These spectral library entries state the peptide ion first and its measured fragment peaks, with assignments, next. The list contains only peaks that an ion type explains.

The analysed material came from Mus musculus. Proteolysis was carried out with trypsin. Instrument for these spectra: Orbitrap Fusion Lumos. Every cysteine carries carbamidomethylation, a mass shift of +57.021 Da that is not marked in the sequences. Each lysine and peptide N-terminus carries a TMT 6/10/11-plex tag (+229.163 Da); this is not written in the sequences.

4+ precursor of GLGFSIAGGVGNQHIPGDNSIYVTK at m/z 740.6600
120.081	63	imm(F)
136.076	535	imm(Y)
223.156	42	int(HI-CO)
230.171	356	tag ion
251.151	42	int(HI)
270.109	67	int(PGD)
287.192	52	b1
376.277	451	y1
384.152	64	int(PGDN)
400.277	85	b2
437.190	74	int(GNQH)
457.298	101	b3
471.185	79	int(PGDNS)
477.325	999	y2
576.393	392	y3
604.368	195	b4
663.405	89	a5
673.389	238	b5-H2O
691.400	460	b5
754.401	39	b14-NH3^2
754.901	44	b14-NH3^2 isotope
762.912	134	b14^2
763.412	238	b14^2 isotope
776.489	66	a6
786.473	47	b6-H2O
804.484	234	b6
819.453	59	b15^2
875.521	168	b7
932.541	92	b8
989.563	205	b9
1046.039	46	b20-NH3^2
1088.632	90	b10
1145.653	40	b11
1146.661	41	b11 isotope
1259.697	57	b12
1322.719	45	y10
1323.719	66	y10 isotope
1387.756	148	b13
1388.758	199	b13 isotope
1524.817	61	b14
Confidence in the match: firm